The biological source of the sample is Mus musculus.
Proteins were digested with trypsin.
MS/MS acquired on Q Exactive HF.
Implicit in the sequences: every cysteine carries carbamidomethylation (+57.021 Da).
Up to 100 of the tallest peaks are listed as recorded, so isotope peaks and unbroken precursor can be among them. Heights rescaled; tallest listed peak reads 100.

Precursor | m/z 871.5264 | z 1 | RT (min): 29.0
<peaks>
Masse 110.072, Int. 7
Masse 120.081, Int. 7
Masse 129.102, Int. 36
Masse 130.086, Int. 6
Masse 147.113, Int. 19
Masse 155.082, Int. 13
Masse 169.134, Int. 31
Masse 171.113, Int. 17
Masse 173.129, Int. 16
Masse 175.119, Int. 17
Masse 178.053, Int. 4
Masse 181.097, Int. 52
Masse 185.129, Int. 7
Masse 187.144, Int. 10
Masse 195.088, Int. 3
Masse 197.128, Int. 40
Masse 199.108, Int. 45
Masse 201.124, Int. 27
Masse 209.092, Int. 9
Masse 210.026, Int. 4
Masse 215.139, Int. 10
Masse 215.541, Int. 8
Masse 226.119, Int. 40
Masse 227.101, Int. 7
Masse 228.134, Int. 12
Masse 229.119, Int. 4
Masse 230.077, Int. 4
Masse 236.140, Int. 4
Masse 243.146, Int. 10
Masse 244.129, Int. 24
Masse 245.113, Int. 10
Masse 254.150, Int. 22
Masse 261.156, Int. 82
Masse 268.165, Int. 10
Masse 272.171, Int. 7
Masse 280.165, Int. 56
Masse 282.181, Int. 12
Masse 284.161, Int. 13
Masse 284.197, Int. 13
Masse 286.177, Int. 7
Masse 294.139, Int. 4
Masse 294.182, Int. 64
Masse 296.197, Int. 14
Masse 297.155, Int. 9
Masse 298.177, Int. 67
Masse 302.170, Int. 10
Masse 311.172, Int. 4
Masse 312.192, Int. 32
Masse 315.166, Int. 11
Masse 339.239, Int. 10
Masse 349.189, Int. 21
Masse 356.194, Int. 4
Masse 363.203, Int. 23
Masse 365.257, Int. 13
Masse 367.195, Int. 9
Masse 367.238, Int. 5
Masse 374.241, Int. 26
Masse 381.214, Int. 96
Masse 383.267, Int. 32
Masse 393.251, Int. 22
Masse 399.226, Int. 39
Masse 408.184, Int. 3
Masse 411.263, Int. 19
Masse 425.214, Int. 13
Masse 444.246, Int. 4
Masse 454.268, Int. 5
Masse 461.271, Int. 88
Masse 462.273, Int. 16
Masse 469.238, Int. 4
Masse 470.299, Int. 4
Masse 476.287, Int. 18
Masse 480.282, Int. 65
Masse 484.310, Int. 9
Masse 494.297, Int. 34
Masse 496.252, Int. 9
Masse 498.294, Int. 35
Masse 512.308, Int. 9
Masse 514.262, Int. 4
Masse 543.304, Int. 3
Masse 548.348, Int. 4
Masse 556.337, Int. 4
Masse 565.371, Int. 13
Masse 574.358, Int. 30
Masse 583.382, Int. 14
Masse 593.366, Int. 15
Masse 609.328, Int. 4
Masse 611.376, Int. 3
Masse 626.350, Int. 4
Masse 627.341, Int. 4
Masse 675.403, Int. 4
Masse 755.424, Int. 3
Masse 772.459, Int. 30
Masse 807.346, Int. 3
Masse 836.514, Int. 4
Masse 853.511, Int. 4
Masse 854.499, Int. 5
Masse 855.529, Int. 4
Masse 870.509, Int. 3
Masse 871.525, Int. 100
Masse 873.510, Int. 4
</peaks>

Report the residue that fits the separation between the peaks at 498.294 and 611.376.
Taking the difference yields 113.082, in agreement with leucine or isoleucine (L/I), residue mass 113.084.

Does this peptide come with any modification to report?
No, there is none to report.

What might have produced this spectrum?
VPTISINK
Conf.: very high
Not ruled out: n/a

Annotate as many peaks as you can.
129.102 (y1-H2O) | 147.113 (y1) | 169.134 (a2) | 197.128 (b2) | 243.146 (y2-H2O) | 261.156 (y2) | 284.161 (TIS-H2O internal) | 294.182 (PTI-H2O internal) | 297.155 (SIN-H2O internal) | 298.177 (b3) | 302.170 (TIS internal) | 312.192 (PTI internal) | 315.166 (SIN internal) | 374.241 (y3) | 383.267 (a4) | 393.251 (b4-H2O) | 399.226 (PTIS internal) | 411.263 (b4) | 444.246 (y4-NH3) | 461.271 (y4) | 462.273 (y4 iso1) | 470.299 (a5) | 480.282 (b5-H2O) | 498.294 (b5) | 512.308 (PTISI internal) | 574.358 (y5) | 583.382 (a6) | 593.366 (b6-H2O) | 611.376 (b6) | 626.350 (PTISIN internal) | 675.403 (y6) | 755.424 (y7-NH3) | 772.459 (y7) | 853.511 (precursor-H2O) | 854.499 (precursor-NH3) | 871.525 (precursor)

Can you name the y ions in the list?
y1, y2, y3, y4, y5, y6 and y7.